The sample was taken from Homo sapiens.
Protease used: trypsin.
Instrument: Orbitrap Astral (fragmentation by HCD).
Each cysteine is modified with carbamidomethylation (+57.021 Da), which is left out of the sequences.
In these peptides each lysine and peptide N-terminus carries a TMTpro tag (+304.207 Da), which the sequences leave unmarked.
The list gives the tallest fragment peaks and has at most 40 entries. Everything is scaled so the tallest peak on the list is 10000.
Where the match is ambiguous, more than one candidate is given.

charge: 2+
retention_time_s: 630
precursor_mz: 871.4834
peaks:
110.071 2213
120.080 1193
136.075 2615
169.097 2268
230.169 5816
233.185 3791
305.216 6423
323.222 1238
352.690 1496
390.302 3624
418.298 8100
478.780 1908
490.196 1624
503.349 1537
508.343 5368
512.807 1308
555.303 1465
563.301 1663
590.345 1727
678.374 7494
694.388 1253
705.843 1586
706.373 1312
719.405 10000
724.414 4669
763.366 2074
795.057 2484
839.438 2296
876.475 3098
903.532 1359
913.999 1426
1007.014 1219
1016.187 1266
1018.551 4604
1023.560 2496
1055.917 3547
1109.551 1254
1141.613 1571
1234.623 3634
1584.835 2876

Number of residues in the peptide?
Number of residues: 10.

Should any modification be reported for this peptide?
No, nothing to report.

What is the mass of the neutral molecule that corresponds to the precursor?
It is 1740.952 Da, since (m/z − 1.00728) × 2 gives that value.

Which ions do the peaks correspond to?
508.343: y2
724.414: y4
839.438: y5
1023.560: y7
418.298: b1
719.405: b3
903.532: b5
1018.551: b6
1234.623: b8
390.302: a1
305.216: intact tag

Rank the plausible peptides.
  IWDLADTDGK - secure

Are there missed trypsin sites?
It has none.